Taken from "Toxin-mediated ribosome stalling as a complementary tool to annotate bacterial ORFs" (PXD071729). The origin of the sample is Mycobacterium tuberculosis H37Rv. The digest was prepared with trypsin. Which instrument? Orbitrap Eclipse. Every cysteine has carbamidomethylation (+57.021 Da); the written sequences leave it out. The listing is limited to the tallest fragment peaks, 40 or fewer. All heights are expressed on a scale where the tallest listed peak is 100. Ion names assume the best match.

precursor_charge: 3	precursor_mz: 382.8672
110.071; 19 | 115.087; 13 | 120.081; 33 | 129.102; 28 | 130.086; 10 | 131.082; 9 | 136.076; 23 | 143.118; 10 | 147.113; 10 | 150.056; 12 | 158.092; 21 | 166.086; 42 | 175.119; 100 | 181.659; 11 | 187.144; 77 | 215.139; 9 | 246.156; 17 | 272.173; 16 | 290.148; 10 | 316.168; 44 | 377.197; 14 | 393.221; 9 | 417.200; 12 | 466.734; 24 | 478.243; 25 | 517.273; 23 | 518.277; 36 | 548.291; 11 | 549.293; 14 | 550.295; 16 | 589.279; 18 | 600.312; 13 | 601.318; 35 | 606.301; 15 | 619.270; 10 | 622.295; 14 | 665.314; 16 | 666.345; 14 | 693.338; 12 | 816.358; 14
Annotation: {"y1-NH3": 158.092, "y1": 175.119, "a2": 187.144, "b2": 215.139, "y2": 290.148, "y5^2+": 316.168, "p-NH3^3+": 377.197, "y7^2+": 417.200, "y8^2+": 466.734, "y7-NH3": 816.358}
Plausible peptides:
  TLVSDQRGDR | 99%
Elemental formula: C45H79N17O18
Monoisotopic mass: 1145.5789 Da
Taxon: Mycobacterium tuberculosis